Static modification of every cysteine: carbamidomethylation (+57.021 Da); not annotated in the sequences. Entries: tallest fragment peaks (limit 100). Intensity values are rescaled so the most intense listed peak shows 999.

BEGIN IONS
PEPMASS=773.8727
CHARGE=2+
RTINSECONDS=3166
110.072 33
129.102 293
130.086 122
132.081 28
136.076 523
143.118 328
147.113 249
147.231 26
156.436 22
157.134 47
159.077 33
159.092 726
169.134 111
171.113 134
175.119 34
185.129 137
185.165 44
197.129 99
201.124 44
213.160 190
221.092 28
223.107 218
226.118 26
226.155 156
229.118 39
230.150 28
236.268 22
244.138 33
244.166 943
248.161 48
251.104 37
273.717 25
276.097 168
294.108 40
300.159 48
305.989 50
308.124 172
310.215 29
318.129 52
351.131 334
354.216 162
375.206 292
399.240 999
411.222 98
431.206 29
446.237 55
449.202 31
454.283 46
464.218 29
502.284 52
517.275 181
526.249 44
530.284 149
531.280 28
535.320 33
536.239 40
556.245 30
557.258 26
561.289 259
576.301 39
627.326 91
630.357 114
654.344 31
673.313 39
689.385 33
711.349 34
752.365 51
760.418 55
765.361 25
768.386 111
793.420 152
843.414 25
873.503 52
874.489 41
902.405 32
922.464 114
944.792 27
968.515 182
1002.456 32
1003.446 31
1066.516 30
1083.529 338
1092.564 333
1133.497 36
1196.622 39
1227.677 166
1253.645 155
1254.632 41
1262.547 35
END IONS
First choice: [+43.0058]-SYGIDSLNKDYTK
Confidence: 0.85
Mods: carbamylation on the N-terminus; Elemental formula: C67H103N17O25; Calculated monoisotopic mass: 1545.7311 Da; Precursor mass error: -0.2 ppm; Backbone bonds with an ion: 10 of 12; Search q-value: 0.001; Source protein: Aminotransferase (aspC, Q18CJ7); Residues: 49-61; Observed mass: 1545.731 Da
Annotation: 136.076 immonium Y | 1083.529 y9+ | 351.131 b3+ | 129.102 y1-H2O+ | 147.113 y1+ | 968.515 y8+ | 276.097 b2-H2O+ | 1253.645 y11+ | 130.086 y1-NH3+ | 768.386 y6+ | 411.222 y3+ | 627.326 y11++ | 248.161 y2+ | 526.249 y4+ | 294.108 b2+ | 1196.622 y10+ | 654.344 y5+ | 449.202 int. YGID | 1066.516 y9-NH3+ | 464.218 b4+ | 230.150 y2-H2O+ | 765.361 precursor-NH3++

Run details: The sample originates from Clostridioides difficile 630. Experimental condition: strain: 630; material: spores; extract: total spore proteins, urea 8 M. Proteolysis: trypsin. Fragmentation by HCD; spectra measured on Q Exactive HF.